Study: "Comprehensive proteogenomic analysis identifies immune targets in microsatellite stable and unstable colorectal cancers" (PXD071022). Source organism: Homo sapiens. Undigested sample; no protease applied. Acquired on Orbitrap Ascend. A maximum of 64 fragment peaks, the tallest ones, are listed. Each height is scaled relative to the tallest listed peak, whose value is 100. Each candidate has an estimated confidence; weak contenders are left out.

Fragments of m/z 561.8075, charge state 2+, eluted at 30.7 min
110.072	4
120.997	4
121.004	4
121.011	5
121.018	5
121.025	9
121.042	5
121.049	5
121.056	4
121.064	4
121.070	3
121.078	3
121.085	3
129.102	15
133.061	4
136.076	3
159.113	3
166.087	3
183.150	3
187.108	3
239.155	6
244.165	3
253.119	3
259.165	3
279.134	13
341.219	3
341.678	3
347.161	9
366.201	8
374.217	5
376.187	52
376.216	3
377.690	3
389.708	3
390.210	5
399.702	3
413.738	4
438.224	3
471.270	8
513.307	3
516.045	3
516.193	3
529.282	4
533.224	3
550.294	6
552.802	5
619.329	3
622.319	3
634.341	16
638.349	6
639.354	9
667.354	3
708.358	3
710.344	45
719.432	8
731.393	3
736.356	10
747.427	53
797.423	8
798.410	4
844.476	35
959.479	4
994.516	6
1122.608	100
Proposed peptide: KPRHDLPPY
Estimated probability: 0.98
Modifications: none
Monoisotopic mass: 1121.5982 Da
Precursor mass error: +2.0 ppm
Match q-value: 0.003
From protein: Cell cycle and apoptosis regulator protein 2 (CCAR2, Q8N163)
Location: 216-224
Precursor neutral mass: 1121.600 Da
Stretches of unproven order: P2-D5
Identified fragments:
* 279.13 = y2+
* 376.19 = y3+
* 994.52 = y8+
* 634.34 = b5+
* 747.43 = b6+
* 374.22 = b6++
* 844.48 = b7+
* 471.27 = b8++
* 413.74 = b7-H2O++
* 719.43 = a6+
* 552.80 = precursor-H2O++
* 1122.61 = precursor+
* 619.33 = int(PRHDL)
* 110.07 = immonium H
* 136.08 = immonium Y